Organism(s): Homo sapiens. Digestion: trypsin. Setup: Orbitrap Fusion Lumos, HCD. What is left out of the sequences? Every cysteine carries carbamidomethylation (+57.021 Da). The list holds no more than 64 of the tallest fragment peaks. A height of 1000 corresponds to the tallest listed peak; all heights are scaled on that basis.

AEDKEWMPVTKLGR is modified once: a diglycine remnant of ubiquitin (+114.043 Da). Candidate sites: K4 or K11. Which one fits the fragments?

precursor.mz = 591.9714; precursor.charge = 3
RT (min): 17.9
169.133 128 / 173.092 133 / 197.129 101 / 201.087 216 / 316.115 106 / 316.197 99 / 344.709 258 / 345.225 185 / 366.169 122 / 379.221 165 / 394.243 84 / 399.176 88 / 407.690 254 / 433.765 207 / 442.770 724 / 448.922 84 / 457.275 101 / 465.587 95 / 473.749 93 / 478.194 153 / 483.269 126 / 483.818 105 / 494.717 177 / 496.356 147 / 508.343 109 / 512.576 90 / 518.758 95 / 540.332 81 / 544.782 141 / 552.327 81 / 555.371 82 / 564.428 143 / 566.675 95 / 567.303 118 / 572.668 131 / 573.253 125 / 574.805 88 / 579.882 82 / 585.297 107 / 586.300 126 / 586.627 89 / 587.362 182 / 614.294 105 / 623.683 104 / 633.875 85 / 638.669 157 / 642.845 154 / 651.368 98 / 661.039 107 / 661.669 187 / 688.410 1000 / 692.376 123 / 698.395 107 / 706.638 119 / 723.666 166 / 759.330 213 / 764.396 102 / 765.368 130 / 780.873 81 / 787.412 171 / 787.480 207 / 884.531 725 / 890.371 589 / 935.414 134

Ion(s) y7(2+) at 442.770, y5 at 688.410 and y7 at 884.531: match for K11, no match for K4. So it is K11: AEDKEWMPVTK[GG]LGR.

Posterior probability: 99%
Ion assignments: y5 688.410; y7 884.531; y7(2+) 442.770; b7 890.371; y5(2+) 344.709; b2 201.087; b6 759.330; y7-H2O(2+) 433.765; y6 787.480; y3 345.225; y4 587.362; y12(2+) 787.412; a2 173.092; int PV-CO 169.133; prec-NH3(3+) 586.300; b5 573.253; b3 316.115; int PV 197.129; int TK[GG]L 457.275; y6(2+) 394.243